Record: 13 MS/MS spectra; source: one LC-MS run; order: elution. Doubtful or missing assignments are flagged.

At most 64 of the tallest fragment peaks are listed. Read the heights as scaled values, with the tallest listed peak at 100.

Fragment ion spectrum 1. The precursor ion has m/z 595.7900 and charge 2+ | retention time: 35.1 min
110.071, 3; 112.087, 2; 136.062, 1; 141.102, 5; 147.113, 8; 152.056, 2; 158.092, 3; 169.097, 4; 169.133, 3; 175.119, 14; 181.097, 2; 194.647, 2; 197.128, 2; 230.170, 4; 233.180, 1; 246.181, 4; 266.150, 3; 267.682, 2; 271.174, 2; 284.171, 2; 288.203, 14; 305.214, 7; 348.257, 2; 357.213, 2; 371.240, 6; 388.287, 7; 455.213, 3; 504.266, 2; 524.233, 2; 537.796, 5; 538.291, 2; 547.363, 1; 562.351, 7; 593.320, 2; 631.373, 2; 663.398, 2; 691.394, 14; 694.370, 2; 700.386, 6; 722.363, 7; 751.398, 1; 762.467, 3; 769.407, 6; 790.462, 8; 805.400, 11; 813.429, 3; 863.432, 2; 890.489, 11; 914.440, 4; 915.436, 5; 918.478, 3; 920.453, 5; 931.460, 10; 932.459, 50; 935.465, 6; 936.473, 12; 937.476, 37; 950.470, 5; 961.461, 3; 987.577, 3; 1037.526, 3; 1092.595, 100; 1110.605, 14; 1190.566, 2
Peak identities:
175.119 → y1 +R
288.203 → y2 +L
593.320 → b4
722.363 → b5 +E
158.092 → y1-NH3
271.174 → y2-NH3
371.240 → y3-H3PO4
805.400 → b6-H3PO4
918.478 → b7-H3PO4
694.370 → a5
1190.566 → p
112.087 → Imm-R-NH3
305.214 → tag ion
Candidate: (tmtpro)-GSSGET(ph)LR, 90%

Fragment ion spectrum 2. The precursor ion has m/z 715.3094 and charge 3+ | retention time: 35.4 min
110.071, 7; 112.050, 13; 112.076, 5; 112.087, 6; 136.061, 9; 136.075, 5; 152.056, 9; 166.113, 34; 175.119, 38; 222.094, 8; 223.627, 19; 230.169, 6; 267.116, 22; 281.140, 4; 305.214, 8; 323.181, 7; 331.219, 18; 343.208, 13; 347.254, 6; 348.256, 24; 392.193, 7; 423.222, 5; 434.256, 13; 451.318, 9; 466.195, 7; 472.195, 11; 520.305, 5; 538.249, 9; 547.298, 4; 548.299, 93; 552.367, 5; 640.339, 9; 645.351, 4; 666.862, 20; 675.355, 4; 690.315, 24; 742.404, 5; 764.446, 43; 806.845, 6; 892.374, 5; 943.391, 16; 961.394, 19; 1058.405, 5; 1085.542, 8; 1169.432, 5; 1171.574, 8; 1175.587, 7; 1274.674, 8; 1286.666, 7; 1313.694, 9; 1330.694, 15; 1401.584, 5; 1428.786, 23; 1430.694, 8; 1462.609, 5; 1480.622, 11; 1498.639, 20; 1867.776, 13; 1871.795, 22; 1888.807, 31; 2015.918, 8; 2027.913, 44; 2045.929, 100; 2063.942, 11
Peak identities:
175.119 → y1 +R
331.219 → y2 +R
166.113 → y2++
223.627 → y3++ +D
281.140 → y4++ +D
690.315 → y5 +E
892.374 → y7 +SD
434.256 → b1 +(tmtpro)-E
548.299 → b2 +N
645.351 → b3 +P
742.404 → b4 +P
1085.542 → b7 +VED
961.394 → y8-H3PO4
1401.584 → y12-H3PO4
1498.639 → y13-H3PO4
806.845 → y14-H3PO4++
520.305 → a2
423.222 → internal PPVE
538.249 → internal PPVED
112.087 → Imm-R-NH3
305.214 → tag ion
Candidate: (tmtpro)-ENPPVEDS(ph)SDEDDRR, 90% / (tmtpro)-ENPPVEDSS(ph)DEDDRR, 10%

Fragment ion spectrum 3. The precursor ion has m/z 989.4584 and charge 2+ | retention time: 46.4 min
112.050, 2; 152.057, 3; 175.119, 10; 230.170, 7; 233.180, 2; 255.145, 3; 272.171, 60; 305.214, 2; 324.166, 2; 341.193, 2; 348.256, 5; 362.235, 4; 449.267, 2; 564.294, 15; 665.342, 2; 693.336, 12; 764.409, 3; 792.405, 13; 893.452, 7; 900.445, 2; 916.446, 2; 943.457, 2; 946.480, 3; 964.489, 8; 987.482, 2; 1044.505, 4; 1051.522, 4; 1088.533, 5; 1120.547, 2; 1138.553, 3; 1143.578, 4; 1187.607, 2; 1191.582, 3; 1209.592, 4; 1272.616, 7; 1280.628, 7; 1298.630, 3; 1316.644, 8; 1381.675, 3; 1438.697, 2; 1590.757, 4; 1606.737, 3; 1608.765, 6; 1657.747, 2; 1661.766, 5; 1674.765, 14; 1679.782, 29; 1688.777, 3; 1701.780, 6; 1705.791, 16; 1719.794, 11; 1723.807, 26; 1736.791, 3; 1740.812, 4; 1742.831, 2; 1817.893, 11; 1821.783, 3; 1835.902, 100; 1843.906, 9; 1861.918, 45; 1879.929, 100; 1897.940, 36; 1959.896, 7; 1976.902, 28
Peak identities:
175.119 → y1 +R
272.171 → y2 +P
362.235 → b1 +(tmtpro)-G
449.267 → b2 +S
564.294 → b3 +D
693.336 → b4 +E
792.405 → b5 +V
893.452 → b6 +T
964.489 → b7 +A
1051.522 → b8 +S
1138.553 → b9 +S
1209.592 → b10 +A
1280.628 → b11 +A
1381.675 → b12 +T
1438.697 → b13 +G
255.145 → y2-NH3
341.193 → y3-H3PO4
916.446 → y10-H3PO4
987.482 → y11-H3PO4
1088.533 → y12-H3PO4
1187.607 → y13-H3PO4
1316.644 → y14-H3PO4
946.480 → b7-H2O
1120.547 → b9-H2O
1191.582 → b10-H2O
1608.765 → b15-H3PO4
665.342 → a4
764.409 → a5
305.214 → tag ion
Candidate: (tmtpro)-GSDEVTASSAATGTS(ph)PR, 98%

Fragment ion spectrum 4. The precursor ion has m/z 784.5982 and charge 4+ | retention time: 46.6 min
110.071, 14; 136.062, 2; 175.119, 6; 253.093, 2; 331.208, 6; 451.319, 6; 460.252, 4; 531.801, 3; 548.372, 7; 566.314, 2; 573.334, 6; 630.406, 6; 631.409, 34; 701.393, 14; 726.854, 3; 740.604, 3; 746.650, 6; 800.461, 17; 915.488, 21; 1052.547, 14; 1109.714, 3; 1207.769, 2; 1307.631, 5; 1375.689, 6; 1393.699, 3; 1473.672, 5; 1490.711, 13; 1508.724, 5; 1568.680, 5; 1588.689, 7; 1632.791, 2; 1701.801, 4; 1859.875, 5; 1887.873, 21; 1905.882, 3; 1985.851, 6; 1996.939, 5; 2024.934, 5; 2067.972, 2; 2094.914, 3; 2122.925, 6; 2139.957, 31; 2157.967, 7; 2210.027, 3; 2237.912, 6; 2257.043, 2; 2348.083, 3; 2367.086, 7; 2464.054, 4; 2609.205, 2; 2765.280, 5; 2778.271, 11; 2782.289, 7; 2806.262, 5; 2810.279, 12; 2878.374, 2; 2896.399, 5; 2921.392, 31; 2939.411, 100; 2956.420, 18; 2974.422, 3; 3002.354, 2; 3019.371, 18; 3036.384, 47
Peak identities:
175.119 → y1 +R
331.208 → y3 +GV
460.252 → y4 +E
573.334 → y5 +I
701.393 → y6 +Q
800.461 → y7 +V
915.488 → y8 +D
1052.547 → y9 +H
531.801 → b7++
1473.672 → b10 +S(ph)ED
1588.689 → b11 +D
1307.631 → y12-H3PO4
566.314 → b8-H3PO4++
1375.689 → b10-H3PO4
1490.711 → b11-H3PO4
1632.791 → b13-H3PO4
1985.851 → b16-H3PO4
2122.925 → b17-H3PO4
110.071 → Imm-H
Candidate: (tmtpro)-RTGESARS(ph)EDDAAS(ph)GEHDVQIEGVR, 85% / (tmtpro)-RTGES(ph)ARSEDDAAS(ph)GEHDVQIEGVR, 5% / (tmtpro)-RT(ph)GESARSEDDAAS(ph)GEHDVQIEGVR, 5%

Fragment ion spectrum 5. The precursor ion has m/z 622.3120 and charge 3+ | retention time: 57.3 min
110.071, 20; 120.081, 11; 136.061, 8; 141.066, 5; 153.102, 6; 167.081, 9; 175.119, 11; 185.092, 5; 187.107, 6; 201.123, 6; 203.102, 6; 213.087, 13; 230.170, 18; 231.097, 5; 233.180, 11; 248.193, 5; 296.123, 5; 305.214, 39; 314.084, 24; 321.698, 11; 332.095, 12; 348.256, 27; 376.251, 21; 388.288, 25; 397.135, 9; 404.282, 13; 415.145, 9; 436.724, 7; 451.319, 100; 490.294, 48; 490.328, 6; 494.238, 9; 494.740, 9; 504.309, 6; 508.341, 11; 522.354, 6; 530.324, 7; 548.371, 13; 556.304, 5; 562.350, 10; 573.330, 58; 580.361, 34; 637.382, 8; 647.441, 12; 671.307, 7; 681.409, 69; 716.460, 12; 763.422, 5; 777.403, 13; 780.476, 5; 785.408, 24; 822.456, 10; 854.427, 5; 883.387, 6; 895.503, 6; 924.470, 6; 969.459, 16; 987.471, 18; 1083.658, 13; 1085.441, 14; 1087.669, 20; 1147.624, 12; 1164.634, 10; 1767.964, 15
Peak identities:
451.319 → y1 +K(tmtpro)
580.361 → y2 +E
681.409 → y3 +T
780.476 → y4 +V
895.503 → y5 +D
376.251 → b1 +(tmtpro)-A
490.294 → b2 +N
671.307 → b3 +T(ph)
883.387 → b5 +PD
1085.441 → b7 +SD
562.350 → y2-H2O
573.330 → b3-H3PO4
785.408 → b5-H3PO4
987.471 → b7-H3PO4
348.256 → a1
185.092 → internal PD-CO
201.123 → internal VT
203.102 → internal TE-CO
213.087 → internal PD
231.097 → internal TE
415.145 → internal PDSD
305.214 → tag ion
Candidate: (tmtpro)-ANT(ph)PDSDVTEK(tmtpro), 99%

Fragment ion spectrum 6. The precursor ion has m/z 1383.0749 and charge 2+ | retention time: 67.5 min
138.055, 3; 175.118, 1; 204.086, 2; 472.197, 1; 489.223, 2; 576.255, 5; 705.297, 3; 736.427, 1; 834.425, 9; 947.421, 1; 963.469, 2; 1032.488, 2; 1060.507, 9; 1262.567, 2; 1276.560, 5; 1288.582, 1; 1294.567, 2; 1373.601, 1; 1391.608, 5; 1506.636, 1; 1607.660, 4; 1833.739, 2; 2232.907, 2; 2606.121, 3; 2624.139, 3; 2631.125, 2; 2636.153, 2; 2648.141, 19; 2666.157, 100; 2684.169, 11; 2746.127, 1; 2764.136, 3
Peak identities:
175.118 → y1 +R
489.223 → y4 +PC(cam)G
576.255 → y5 +S
705.297 → y6 +E
947.421 → y8 +LE
1060.507 → y9 +I
1262.567 → y11 +SD
1391.608 → y12 +E
1506.636 → y13 +D
834.425 → b4
963.469 → b5 +E
472.197 → y4-NH3
1373.601 → y12-H2O
1833.739 → y16-H3PO4
1032.488 → b6-H3PO4
1276.560 → b8-H3PO4
1607.660 → b11-H3PO4
Candidate: (tmtpro)-EREDES(ph)EDESDILEESPC(cam)GR, 99%

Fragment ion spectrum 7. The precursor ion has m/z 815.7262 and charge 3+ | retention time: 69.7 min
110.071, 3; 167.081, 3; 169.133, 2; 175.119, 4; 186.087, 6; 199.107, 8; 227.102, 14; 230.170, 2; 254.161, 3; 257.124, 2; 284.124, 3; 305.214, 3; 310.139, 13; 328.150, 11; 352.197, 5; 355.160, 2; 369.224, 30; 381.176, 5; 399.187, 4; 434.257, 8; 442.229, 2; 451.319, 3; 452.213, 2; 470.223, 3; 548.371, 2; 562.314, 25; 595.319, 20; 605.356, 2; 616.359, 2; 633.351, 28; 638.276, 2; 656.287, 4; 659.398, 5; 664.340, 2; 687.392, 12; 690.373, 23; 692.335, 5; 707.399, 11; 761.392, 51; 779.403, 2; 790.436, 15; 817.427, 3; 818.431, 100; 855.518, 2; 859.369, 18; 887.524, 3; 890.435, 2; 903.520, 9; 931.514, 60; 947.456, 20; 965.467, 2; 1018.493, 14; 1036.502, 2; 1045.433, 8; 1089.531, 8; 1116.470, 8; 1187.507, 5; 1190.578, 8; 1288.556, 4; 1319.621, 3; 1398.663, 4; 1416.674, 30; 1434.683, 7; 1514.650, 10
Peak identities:
175.119 → y1 +R
369.224 → y3 +PP
595.319 → y5 +PE
859.369 → y7 +PS(ph)
1045.433 → y9 +GE
1116.470 → y10 +A
1187.507 → y11 +A
1288.556 → y12 +T
1514.650 → y14 +PE
434.257 → b1 +(tmtpro)-E
562.314 → b2 +Q
633.351 → b3 +A
690.373 → b4 +G
818.431 → b5 +Q
931.514 → b6 +I
254.161 → y2-H2O
352.197 → y3-NH3
664.340 → y6-H3PO4
761.392 → y7-H3PO4
890.435 → y8-H3PO4
947.456 → y9-H3PO4
1018.493 → y10-H3PO4
1089.531 → y11-H3PO4
1190.578 → y12-H3PO4
1319.621 → y13-H3PO4
1416.674 → y14-H3PO4
605.356 → a3
790.436 → a5
903.520 → a6
186.087 → internal GQ
199.107 → internal PE-CO
227.102 → internal PE
257.124 → internal QAG
284.124 → internal GEP
310.139 → internal PET-H2O
328.150 → internal PET
355.160 → internal AGEP
399.187 → internal PETA
470.223 → internal PETAA
305.214 → tag ion
Candidate: (tmtpro)-EQAGQIPETAAGEPS(ph)PEPPR, 99%

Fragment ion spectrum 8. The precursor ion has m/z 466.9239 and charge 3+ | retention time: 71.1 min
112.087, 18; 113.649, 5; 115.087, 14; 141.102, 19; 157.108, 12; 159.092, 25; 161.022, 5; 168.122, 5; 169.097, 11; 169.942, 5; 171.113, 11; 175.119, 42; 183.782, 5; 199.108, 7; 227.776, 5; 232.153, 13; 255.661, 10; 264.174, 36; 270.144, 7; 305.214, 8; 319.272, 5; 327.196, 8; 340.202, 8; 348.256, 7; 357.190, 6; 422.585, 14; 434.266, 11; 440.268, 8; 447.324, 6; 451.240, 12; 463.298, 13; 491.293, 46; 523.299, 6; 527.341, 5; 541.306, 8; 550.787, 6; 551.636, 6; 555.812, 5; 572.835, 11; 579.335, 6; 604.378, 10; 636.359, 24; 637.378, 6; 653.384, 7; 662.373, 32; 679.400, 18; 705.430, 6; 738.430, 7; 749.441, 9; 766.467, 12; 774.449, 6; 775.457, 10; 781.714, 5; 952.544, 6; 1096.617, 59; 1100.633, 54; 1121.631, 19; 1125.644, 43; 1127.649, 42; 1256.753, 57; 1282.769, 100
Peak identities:
175.119 → y1 +R
527.341 → y4 +PVR
264.174 → y4++
491.293 → b1 +(tmtpro)-W
604.378 → b2 +L
705.430 → b3 +T
157.108 → y1-H2O
255.661 → y4-NH3++
774.449 → b4-H3PO4
463.298 → a1
434.266 → p-H3PO4+++
112.087 → Imm-R-NH3
159.092 → Imm-W
305.214 → tag ion
Candidate: (tmtpro)-WLTS(ph)PVRR, 95%

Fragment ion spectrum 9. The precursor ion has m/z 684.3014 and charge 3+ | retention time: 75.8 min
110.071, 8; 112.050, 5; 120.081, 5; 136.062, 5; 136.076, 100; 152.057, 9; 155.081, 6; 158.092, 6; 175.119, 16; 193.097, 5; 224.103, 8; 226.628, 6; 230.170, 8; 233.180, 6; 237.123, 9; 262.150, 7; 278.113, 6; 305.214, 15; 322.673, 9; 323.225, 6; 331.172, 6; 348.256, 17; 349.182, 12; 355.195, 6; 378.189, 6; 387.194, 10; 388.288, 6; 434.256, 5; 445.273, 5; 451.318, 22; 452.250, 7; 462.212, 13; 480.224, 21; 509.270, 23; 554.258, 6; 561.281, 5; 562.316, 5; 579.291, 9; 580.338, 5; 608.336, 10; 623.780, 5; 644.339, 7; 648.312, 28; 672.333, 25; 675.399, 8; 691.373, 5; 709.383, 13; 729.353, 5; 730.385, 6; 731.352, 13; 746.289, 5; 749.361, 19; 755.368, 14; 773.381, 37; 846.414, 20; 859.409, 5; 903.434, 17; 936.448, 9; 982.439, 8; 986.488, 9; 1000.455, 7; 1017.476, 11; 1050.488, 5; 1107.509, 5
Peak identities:
175.119 → y1 +R
262.150 → y2 +S
349.182 → y3 +S
480.224 → y4 +M
579.291 → y5 +V
746.289 → y6 +S(ph)
452.250 → b1 +(tmtpro)-M(ox)
509.270 → b2 +G
672.333 → b3 +Y
773.381 → b4 +T
936.448 → b5 +Y
1050.488 → b6 +N
1107.509 → b7 +G
158.092 → y1-NH3
331.172 → y3-H2O
462.212 → y4-H2O
561.281 → y5-H2O
648.312 → y6-H3PO4
749.361 → y7-H3PO4
846.414 → y8-H3PO4
903.434 → y9-H3PO4
1017.476 → y10-H3PO4
445.273 → b2-CH4SO
608.336 → b3-CH4SO
709.383 → b4-CH4SO
755.368 → b4-H2O
986.488 → b6-CH4SO
644.339 → a3
155.081 → internal GP
278.113 → internal YN
136.076 → Imm-Y
305.214 → tag ion
Candidate: (tmtpro)-M(ox)GYTYNGPTS(ph)VMSSR, 85% / (tmtpro)-M(ox)GYTYNGPTSVMS(ph)SR, 10%

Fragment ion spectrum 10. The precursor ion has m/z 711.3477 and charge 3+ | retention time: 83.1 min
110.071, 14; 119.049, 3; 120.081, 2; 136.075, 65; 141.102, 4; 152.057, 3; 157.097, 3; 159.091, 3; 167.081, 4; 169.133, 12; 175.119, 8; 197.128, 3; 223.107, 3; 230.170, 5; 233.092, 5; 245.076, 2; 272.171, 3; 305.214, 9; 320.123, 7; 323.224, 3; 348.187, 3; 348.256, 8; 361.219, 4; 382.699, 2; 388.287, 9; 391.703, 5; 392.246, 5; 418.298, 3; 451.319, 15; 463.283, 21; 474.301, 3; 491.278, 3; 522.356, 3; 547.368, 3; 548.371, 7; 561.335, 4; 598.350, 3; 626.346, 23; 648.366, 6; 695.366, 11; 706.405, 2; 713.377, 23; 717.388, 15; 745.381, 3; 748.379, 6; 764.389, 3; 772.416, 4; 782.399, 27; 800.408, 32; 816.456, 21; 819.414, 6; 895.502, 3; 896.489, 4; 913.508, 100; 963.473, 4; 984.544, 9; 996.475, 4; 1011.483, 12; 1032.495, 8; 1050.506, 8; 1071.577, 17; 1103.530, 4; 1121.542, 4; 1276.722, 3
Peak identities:
175.119 → y1 +R
361.219 → y3 +SV
474.301 → y4 +L
561.335 → y5 +S
648.366 → y6 +S
1011.483 → y9 +PVS(ph)
392.246 → b1 +(tmtpro)-S
463.283 → b2 +A
626.346 → b3 +Y
713.377 → b4 +S
800.408 → b5 +S
963.473 → b6 +Y
1050.506 → b7 +S
1121.542 → b8 +A
717.388 → y7-H3PO4
816.456 → y8-H3PO4
913.508 → y9-H3PO4
984.544 → y10-H3PO4
1071.577 → y11-H3PO4
695.366 → b4-H2O
782.399 → b5-H2O
1032.495 → b7-H2O
1103.530 → b8-H2O
598.350 → a3
772.416 → a5
169.133 → internal PV-CO
197.128 → internal PV
136.075 → Imm-Y
305.214 → tag ion
Candidate: (tmtpro)-SAYSSYSAPVS(ph)SSLSVR, 95%

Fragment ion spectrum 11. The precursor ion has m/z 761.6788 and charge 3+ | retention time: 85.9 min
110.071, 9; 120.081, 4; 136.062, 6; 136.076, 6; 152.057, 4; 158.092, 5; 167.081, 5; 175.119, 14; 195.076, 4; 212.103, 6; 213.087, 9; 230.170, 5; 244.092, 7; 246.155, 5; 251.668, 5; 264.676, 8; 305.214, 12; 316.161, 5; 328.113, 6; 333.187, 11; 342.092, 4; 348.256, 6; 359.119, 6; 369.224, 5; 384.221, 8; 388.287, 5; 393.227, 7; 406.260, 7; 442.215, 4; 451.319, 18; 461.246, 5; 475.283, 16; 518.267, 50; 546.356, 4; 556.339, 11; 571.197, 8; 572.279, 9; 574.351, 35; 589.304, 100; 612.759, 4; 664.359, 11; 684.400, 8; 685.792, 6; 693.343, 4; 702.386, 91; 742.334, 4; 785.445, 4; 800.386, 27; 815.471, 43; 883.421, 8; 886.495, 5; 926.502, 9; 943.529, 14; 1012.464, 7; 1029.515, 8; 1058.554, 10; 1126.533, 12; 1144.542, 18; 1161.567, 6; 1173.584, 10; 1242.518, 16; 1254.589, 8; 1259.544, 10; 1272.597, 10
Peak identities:
175.119 → y1 +R
246.155 → y2 +A
333.187 → y3 +S
461.246 → y4 +Q
518.267 → y5 +G
589.304 → y6 +A
702.386 → y7 +I
815.471 → y8 +L
943.529 → y9 +Q
1058.554 → y10 +D
1173.584 → y11 +D
406.260 → b1 +(tmtpro)-T
800.386 → b4 +S(ph)VQ
158.092 → y1-NH3
316.161 → y3-NH3
572.279 → y6-NH3
926.502 → y9-NH3
475.283 → b2-H3PO4
574.351 → b3-H3PO4
883.421 → b5-H3PO4
1012.464 → b6-H3PO4
1242.518 → b8-H3PO4
244.092 → internal DQ
359.119 → internal DDQ
305.214 → tag ion
Candidate: (tmtpro)-TS(ph)VQT(ph)EDDQLIAGQSAR, 98%

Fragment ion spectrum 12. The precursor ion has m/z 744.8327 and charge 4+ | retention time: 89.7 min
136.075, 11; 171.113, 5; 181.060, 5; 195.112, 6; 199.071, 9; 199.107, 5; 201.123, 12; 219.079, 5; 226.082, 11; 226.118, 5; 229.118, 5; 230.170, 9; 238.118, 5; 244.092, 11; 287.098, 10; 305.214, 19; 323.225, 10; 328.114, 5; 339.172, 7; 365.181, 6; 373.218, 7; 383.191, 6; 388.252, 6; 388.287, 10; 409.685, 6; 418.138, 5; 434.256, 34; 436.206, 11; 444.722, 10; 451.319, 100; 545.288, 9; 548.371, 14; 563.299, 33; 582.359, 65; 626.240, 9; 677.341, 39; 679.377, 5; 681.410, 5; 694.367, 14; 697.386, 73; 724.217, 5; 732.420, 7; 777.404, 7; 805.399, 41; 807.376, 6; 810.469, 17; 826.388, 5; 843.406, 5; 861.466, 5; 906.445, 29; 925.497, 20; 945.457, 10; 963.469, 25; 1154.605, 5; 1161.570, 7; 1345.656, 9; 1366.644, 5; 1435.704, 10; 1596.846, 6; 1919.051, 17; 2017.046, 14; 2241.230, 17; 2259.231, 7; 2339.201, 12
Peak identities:
451.319 → y1 +K(tmtpro)
582.359 → y2 +M
697.386 → y3 +D
810.469 → y4 +L
925.497 → y5 +D
1154.605 → y7 +TQ
434.256 → b1 +(tmtpro)-E
563.299 → b2 +E
677.341 → b3 +N
805.399 → b4 +Q
906.445 → b5 +T
963.469 → b6 +G
1161.570 → b8 +PT
679.377 → y3-H2O
1435.704 → y10-H3PO4
545.288 → b2-H2O
945.457 → b6-H2O
1345.656 → b10-H3PO4
777.404 → a4
171.113 → internal PT-CO
199.107 → internal PT
201.123 → internal DL-CO
226.082 → internal EN-H2O
229.118 → internal DL
244.092 → internal EN
724.217 → internal PS(ph)DTQD
305.214 → tag ion
Candidate: (tmtpro)-EENQTGPTTT(ph)PS(ph)DTQDLDMK(tmtpro), 65% / (tmtpro)-EENQTGPTT(ph)TPS(ph)DTQDLDMK(tmtpro), 20% / (tmtpro)-EENQTGPTTT(ph)PSDT(ph)QDLDMK(tmtpro), 5%

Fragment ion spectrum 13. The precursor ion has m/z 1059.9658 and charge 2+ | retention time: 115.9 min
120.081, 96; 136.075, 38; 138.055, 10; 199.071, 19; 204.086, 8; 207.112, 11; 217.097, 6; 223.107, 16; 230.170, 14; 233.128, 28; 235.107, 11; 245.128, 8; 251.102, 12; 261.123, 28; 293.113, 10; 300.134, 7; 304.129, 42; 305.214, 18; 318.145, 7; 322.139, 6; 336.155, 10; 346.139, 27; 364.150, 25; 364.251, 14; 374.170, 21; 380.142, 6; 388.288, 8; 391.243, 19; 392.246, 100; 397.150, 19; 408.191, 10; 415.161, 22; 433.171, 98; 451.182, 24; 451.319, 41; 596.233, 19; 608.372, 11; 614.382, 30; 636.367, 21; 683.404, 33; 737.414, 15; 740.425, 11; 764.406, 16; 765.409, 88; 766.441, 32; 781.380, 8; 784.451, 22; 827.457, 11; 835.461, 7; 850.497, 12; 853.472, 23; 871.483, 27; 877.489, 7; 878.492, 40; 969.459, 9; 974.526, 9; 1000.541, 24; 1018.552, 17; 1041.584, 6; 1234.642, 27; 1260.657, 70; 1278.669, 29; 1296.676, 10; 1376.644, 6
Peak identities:
451.319 → y1 +K(tmtpro)
614.382 → y2 +Y
781.380 → y3 +S(ph)
969.459 → y5 +ST
1376.644 → y8 +PYF
364.150 → b3 +(ac)-SSF
451.182 → b4 +S
683.404 → y3-H3PO4
784.451 → y4-H3PO4
871.483 → y5-H3PO4
1018.552 → y6-H3PO4
1278.669 → y8-H3PO4
199.071 → b2-H2O
346.139 → b3-H2O
433.171 → b4-H2O
596.233 → b5-H2O
336.155 → a3
304.129 → internal SFS-H2O
322.139 → internal SFS
380.142 → internal SYE
408.191 → internal PYF
120.081 → Imm-F
136.075 → Imm-Y
305.214 → tag ion
Candidate: (ac)-SSFSYEPYFSTS(ph)YK(tmtpro), 99%

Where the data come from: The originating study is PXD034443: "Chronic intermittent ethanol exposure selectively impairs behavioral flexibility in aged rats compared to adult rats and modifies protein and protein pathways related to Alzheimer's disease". organism=Rattus norvegicus. Conditions of this sample: material: hippocampus; time: aged (70 weeks old at start); extract: phosphopeptide enrichment; tmt mix: ethanol gavage and water gavage rats; fraction: 11. Protein cleavage by trypsin. Instrument of acquisition: Q Exactive HF.